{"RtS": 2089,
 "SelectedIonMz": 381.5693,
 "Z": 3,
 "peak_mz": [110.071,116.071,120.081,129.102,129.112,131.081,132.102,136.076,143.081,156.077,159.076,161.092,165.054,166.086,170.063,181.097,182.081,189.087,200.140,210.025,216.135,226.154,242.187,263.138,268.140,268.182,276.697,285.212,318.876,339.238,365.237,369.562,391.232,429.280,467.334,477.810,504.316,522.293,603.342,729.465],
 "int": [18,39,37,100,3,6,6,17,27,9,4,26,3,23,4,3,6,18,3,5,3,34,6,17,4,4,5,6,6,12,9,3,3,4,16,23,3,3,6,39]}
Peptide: STPKPKLKPF
Confidence: 99%
Calculated monoisotopic mass: 1141.6859 Da
Mass error: +0.1 ppm
Explained intensity: 42%
Cleavages seen: 7 of 9
Taxon: Homo sapiens
Peak annotations: 120.081 = imm. F | 161.092 = a2 | 166.086 = y1 | 189.087 = b2 | 263.138 = y2 | 318.876 = y8(3+) | 339.238 = int. PKL | 365.237 = y6(2+) | 391.232 = y3 | 429.280 = y7(2+) | 467.334 = int. KPKL | 477.810 = y8(2+) | 504.316 = y4 | 729.465 = y6

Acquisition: Taxon: Homo sapiens. Recorded for this sample: material: prefrontal cortex, sarkosyl-insoluble filament extract; clinical group: FTLD-TDP type C; extract: sarkosyl-insoluble, chymotrypsin digest; fraction: 4. enzyme=chymotrypsin. Precursors were fragmented using HCD; instrument: Q Exactive Plus.